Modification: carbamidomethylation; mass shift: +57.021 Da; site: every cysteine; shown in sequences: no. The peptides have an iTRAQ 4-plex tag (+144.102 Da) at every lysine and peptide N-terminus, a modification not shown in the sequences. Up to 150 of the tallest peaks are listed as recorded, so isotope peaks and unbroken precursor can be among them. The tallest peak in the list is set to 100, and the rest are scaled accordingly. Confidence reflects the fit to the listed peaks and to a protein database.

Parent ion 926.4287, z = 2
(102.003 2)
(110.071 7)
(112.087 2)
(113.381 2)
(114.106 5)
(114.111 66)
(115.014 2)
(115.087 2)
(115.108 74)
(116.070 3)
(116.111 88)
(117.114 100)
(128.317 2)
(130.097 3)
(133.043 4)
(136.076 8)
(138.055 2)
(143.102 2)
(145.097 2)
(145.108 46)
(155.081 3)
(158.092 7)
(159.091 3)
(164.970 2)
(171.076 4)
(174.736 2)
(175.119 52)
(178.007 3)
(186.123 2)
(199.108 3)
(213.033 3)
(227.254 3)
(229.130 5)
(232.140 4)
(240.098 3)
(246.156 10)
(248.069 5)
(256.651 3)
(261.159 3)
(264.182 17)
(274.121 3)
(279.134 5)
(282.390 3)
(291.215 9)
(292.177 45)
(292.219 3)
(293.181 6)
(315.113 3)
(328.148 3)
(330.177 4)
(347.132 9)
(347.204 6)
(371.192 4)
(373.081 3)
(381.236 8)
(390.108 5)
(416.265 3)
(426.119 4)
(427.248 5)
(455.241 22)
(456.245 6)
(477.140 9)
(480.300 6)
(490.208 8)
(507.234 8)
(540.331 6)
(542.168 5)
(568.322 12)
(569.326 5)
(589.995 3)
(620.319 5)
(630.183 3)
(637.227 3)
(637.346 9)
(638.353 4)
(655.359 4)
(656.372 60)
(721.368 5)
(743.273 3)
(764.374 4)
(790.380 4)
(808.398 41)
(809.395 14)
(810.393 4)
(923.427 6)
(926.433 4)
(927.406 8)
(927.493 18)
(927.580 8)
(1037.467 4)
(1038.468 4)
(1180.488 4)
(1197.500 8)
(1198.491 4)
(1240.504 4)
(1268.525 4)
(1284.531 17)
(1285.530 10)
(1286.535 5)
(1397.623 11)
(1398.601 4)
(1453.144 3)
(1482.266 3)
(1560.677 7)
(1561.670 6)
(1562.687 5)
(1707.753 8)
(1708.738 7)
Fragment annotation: 175.119 y1 +R | 246.156 y2 +A | 347.204 y3 +T | 507.234 y4 +C | 620.319 y5 +L | 721.368 y6 +T | 808.398 y7 +S | 923.427 y8 +D | 1037.467 y9 +N | 1197.500 y10 +C | 1284.531 y11 +S | 1397.623 y12 +L | 1560.677 y13 +Y | 292.177 b1 +F | 455.241 b2 +Y | 568.322 b3 +L | 655.359 b4 +S | 158.092 y1-NH3 | 229.130 y2-NH3 | 330.177 y3-NH3 | 490.208 y4-NH3 | 790.380 y7-H2O | 637.346 b4-H2O | 264.182 a1 | 427.248 a2 | 540.331 a3 | 926.433 parent++ | 248.069 int(SC) | 274.121 int(LC) | 390.108 int(CND) | 477.140 int(SCND) | 112.087 R-NH3 immonium | 133.043 C(cam) immonium | 136.076 Y immonium | 145.108 intact tag | 114.106 reporter | 114.111 reporter | 115.108 reporter | 116.111 reporter | 117.114 reporter | 293.181 b1 M+1 | 456.245 b2 M+1 | 569.326 b3 M+1 | 638.353 b4-H2O M+1 | 809.395 y7 M+1 | 810.393 y7 M+2 | 1038.468 y9 M+1 | 1285.530 y11 M+1 | 1286.535 y11 M+2 | 1561.670 y13 M+1
Rank 1: FYLSCNDSTLCTAR
Conf.: 0.99
Modified residues: only the fixed ones
Theoretical neutral mass: 1850.8413 Da
Error: +0.8 ppm
Backbone bonds with an ion: 13 of 13
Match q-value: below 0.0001
Source protein: Testis expressed 51 (Tex51, A0A140LIV7)
Residues: 144-157
Residues whose order the peaks leave open: none

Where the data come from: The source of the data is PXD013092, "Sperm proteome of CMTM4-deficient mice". Material from Mus musculus was analysed. Experimental condition: material: sperm; itraq mix: Cmtm4 knockout and wild type. Enzymatic digestion was performed using trypsin. Instrument = Q Exactive.